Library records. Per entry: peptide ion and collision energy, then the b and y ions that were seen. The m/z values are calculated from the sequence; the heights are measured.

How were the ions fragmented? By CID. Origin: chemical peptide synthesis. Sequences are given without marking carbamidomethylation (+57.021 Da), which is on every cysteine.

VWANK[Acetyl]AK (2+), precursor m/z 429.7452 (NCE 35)
> mz 147.113 abund 2 (y1)
> mz 218.150 abund 1 (y2)
> mz 286.155 abund 43 (b2)
> mz 287.171 abund 4 (y5++)
> mz 357.192 abund 5 (b3)
> mz 380.211 abund 9 (y6++)
> mz 388.255 abund 1 (y3)
> mz 502.298 abund 9 (y4)
> mz 573.336 abund 100 (y5)
> mz 641.341 abund 1 (b5)
> mz 712.378 abund 2 (b6)
> mz 759.415 abund 8 (y6)

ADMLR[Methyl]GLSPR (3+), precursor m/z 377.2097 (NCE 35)
> mz 187.071 abund 13 (b2)
> mz 272.172 abund 3 (y2)
> mz 301.160 abund 5 (b5++)
> mz 318.112 abund 3 (b3)
> mz 350.217 abund 14 (y6++)
> mz 359.204 abund 14 (y3)
> mz 386.213 abund 4 (b7++)
> mz 406.759 abund 22 (y7++)
> mz 429.729 abund 1 (b8++)
> mz 472.288 abund 100 (y4)
> mz 529.309 abund 27 (y5)

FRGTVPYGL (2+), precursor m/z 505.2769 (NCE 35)
> mz 189.123 abund 12 (y2)
> mz 304.177 abund 1 (b2)
> mz 329.687 abund 3 (b6++)
> mz 352.187 abund 2 (y3)
> mz 411.219 abund 5 (b7++)
> mz 431.743 abund 4 (y8++)
> mz 439.730 abund 36 (b8++)
> mz 449.239 abund 98 (y4)
> mz 462.246 abund 3 (b4)
> mz 548.308 abund 3 (y5)
> mz 561.314 abund 100 (b5)
> mz 658.367 abund 3 (b6)
> mz 706.377 abund 1 (y7)
> mz 821.430 abund 30 (b7)
> mz 878.452 abund 9 (b8)

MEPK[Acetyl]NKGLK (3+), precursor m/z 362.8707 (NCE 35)
> mz 261.090 abund 18 (b2)
> mz 317.218 abund 1 (y3)
> mz 413.761 abund 100 (y7++)
> mz 478.282 abund 11 (y8++)

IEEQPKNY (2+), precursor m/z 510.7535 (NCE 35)
> mz 182.081 abund 10 (y1)
> mz 243.134 abund 65 (b2)
> mz 261.140 abund 2 (y4++)
> mz 296.124 abund 11 (y2)
> mz 363.195 abund 2 (b6++)
> mz 372.177 abund 20 (b3)
> mz 389.690 abund 11 (y6++)
> mz 420.217 abund 10 (b7++)
> mz 424.219 abund 6 (y3)
> mz 454.211 abund 4 (y7++)
> mz 500.235 abund 49 (b4)
> mz 521.272 abund 78 (y4)
> mz 597.288 abund 3 (b5)
> mz 649.330 abund 23 (y5)
> mz 725.383 abund 16 (b6)
> mz 778.373 abund 100 (y6)
> mz 839.426 abund 24 (b7)
> mz 907.416 abund 14 (y7)

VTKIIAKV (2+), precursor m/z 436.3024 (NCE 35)
> mz 201.123 abund 18 (b2)
> mz 215.655 abund 2 (y4++)
> mz 246.181 abund 10 (y2)
> mz 313.715 abund 5 (b6++)
> mz 317.218 abund 16 (y3)
> mz 329.218 abund 6 (b3)
> mz 336.244 abund 44 (y6++)
> mz 377.763 abund 40 (b7++)
> mz 386.768 abund 100 (y7++)
> mz 430.302 abund 21 (y4)
> mz 442.302 abund 10 (b4)
> mz 543.386 abund 34 (y5)
> mz 555.386 abund 20 (b5)
> mz 626.424 abund 31 (b6)
> mz 671.481 abund 40 (y6)
> mz 754.519 abund 15 (b7)
> mz 772.529 abund 13 (y7)

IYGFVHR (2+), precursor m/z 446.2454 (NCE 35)
> mz 175.119 abund 3 (y1)
> mz 277.155 abund 19 (b2)
> mz 308.172 abund 9 (y5++)
> mz 312.178 abund 6 (y2)
> mz 334.176 abund 5 (b3)
> mz 389.703 abund 23 (y6++)
> mz 411.246 abund 12 (y3)
> mz 481.245 abund 2 (b4)
> mz 558.315 abund 6 (y4)
> mz 580.313 abund 2 (b5)
> mz 615.336 abund 100 (y5)
> mz 717.372 abund 4 (b6)
> mz 778.399 abund 12 (y6)